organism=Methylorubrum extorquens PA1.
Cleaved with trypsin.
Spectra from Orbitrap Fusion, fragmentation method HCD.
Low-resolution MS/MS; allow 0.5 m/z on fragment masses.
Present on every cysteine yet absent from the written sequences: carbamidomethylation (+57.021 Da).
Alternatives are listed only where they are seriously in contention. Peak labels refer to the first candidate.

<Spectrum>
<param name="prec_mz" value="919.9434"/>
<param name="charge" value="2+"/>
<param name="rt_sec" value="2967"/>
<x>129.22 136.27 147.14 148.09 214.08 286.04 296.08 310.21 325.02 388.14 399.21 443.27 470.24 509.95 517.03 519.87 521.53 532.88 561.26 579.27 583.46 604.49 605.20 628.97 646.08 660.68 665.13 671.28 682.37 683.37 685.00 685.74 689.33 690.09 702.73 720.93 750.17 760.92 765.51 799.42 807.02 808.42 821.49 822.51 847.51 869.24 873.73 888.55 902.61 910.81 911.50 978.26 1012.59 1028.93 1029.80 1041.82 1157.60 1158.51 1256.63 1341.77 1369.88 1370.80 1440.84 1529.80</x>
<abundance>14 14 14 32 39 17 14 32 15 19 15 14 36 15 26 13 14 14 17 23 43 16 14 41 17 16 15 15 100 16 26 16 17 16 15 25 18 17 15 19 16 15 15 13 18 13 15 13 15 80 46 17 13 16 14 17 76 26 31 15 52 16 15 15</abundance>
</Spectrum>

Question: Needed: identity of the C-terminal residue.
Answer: K (lysine).

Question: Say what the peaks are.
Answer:
147.14	y1
310.21	y2
470.24	y3
583.46	y4
1157.60	y9
1440.84	y12
720.93	y12²⁺
399.21	b3
1256.63	b11
628.97	b11²⁺
1369.88	b12
1529.80	b13
765.51	b13²⁺
129.22	y1-H2O
1341.77	a12
579.27	y9²⁺ or b10²⁺
682.37	y5 or b6
910.81	p-H2O²⁺
136.27	imm(Y)
1158.51	y9+i
1370.80	b12+i

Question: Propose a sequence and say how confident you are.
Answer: ERIPADCSVEVICYK
Certainty: secure, 99%